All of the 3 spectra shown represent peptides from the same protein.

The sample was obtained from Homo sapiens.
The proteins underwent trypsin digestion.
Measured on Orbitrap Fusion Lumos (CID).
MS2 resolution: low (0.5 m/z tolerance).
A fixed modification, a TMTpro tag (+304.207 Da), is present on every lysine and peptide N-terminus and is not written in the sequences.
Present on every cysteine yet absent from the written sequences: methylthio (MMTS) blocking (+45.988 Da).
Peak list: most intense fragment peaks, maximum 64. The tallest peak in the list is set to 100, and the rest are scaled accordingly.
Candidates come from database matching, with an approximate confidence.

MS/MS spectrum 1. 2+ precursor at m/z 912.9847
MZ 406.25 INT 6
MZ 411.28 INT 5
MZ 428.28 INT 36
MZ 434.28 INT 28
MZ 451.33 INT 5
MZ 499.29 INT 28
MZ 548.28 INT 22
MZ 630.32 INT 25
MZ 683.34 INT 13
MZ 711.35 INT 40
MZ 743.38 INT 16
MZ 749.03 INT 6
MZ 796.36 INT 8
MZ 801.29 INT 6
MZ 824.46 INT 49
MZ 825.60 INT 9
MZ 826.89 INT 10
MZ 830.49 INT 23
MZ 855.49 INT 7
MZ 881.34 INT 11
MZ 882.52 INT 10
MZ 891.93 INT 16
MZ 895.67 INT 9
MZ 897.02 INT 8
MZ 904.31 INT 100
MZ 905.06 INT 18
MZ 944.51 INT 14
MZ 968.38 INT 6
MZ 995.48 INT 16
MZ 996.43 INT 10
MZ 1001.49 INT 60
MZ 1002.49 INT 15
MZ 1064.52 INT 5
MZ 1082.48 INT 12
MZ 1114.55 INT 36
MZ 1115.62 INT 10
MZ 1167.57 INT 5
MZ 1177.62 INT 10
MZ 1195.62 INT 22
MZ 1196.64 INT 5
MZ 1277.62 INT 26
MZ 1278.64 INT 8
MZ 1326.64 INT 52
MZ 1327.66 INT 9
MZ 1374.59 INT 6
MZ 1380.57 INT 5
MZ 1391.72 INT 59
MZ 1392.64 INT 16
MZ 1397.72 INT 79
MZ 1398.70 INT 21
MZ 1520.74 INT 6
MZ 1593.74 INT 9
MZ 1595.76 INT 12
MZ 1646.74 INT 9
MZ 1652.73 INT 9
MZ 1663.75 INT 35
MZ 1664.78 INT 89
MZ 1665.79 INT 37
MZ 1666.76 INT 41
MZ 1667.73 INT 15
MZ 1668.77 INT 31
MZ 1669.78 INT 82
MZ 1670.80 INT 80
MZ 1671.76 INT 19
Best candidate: ENYLGNSLMAPVGR [almost certain]
Fragment annotation: 406.25 -> a1, 411.28 -> y4-17, 428.28 -> y4, 434.28 -> b1, 499.29 -> y5, 548.28 -> b2, 630.32 -> y6, 683.34 -> a3, 711.35 -> b3, 743.38 -> y7, 796.36 -> a4, 824.46 -> b4, 825.60 -> b4 M+1, 830.49 -> y8, 881.34 -> b5, 904.31 -> prec-18^2, 944.51 -> y9, 995.48 -> b6, 996.43 -> b6 M+1, 1001.49 -> y10, 1002.49 -> y10 M+1, 1064.52 -> b7-18, 1082.48 -> b7, 1114.55 -> y11, 1115.62 -> y11 M+1, 1167.57 -> a8, 1177.62 -> b8-18, 1195.62 -> b8, 1196.64 -> b8 M+1, 1277.62 -> y12, 1278.64 -> y12 M+1, 1326.64 -> b9, 1327.66 -> b9 M+1, 1374.59 -> y13-17, 1380.57 -> b10-17, 1391.72 -> y13, 1392.64 -> y13 M+1, 1397.72 -> b10, 1398.70 -> b10 M+1, 1593.74 -> b12

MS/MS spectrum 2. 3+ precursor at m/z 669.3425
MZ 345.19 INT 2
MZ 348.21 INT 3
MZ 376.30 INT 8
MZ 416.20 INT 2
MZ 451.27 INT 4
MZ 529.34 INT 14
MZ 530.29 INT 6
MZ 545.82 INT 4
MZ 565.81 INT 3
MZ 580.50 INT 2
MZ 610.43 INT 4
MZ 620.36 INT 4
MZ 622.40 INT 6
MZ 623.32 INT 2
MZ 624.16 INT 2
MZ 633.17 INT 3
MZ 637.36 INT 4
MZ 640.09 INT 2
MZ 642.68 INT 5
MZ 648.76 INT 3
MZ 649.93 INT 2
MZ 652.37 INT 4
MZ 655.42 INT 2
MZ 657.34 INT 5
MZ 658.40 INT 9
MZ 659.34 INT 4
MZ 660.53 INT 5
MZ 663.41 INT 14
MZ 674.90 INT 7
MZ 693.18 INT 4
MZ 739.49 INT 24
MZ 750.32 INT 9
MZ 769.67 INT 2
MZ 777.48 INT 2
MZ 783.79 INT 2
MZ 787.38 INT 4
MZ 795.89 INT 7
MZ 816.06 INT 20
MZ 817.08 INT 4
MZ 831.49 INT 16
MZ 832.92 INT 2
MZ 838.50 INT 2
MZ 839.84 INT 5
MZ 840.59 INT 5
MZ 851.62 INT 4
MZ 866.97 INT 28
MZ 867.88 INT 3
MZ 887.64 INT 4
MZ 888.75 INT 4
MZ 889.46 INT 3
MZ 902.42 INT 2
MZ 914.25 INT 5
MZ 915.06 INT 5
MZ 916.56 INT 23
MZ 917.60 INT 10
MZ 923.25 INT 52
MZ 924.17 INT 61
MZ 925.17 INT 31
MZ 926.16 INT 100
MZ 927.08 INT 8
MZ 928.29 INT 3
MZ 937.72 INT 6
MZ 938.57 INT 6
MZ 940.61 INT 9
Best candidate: APCAGPSREEELAAVR [almost certain]
Fragment annotation: 345.19 -> y3, 376.30 -> b1, 416.20 -> y4, 529.34 -> y5, 530.29 -> y5 M+1, 545.82 -> b8^2, 622.40 -> b3, 623.32 -> b3 M+1, 657.34 -> y12^2, 658.40 -> y6, 659.34 -> y6 M+1, 663.41 -> prec-18^3, 739.49 -> b11^2, 750.32 -> b5, 795.89 -> b12^2, 816.06 -> y15^2, 831.49 -> b13^2, 866.97 -> b14^2, 916.56 -> y8 or b15^2

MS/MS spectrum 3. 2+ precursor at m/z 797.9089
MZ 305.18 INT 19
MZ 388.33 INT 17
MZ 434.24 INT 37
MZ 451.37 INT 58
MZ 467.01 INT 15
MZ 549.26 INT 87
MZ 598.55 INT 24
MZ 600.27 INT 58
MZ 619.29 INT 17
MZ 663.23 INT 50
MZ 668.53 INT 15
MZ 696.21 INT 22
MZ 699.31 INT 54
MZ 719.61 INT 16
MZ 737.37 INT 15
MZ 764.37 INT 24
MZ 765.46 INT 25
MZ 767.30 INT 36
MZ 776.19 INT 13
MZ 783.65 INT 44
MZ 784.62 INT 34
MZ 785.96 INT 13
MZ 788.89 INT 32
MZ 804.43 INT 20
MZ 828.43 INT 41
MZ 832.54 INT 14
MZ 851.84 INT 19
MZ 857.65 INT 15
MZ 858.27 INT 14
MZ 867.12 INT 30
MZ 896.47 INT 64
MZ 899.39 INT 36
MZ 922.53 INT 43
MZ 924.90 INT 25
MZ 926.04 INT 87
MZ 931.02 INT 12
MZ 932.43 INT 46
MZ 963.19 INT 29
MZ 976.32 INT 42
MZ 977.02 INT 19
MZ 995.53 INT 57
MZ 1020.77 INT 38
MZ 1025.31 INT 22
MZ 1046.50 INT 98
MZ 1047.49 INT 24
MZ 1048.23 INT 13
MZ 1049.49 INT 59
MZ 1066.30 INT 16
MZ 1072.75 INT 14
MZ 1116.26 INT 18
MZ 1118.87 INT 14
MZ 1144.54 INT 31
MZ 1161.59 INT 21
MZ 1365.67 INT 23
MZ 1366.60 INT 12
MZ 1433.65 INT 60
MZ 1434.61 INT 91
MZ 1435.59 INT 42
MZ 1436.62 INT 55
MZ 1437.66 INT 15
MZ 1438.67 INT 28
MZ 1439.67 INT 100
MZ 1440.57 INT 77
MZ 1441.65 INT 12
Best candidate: EDFAEVCK [almost certain]
Fragment annotation: 434.24 -> b1, 451.37 -> y1, 549.26 -> b2, 600.27 -> y2, 696.21 -> b3, 699.31 -> y3, 767.30 -> b4, 788.89 -> prec-18^2, 828.43 -> y4, 896.47 -> b5, 899.39 -> y5, 995.53 -> b6, 1046.50 -> y6, 1047.49 -> y6 M+1, 1144.54 -> b7, 1161.59 -> y7

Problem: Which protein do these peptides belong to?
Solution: Multiple myeloma tumor-associated protein 2 (MMTAG2, Q9BU76).

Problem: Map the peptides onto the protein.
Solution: ENYLGNSLMAPVGR (28-41), APCAGPSREEELAAVR (56-71), EDFAEVCK (97-104).

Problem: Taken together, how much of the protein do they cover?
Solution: The sequence coverage is 38 of 263 residues, equal to 14%.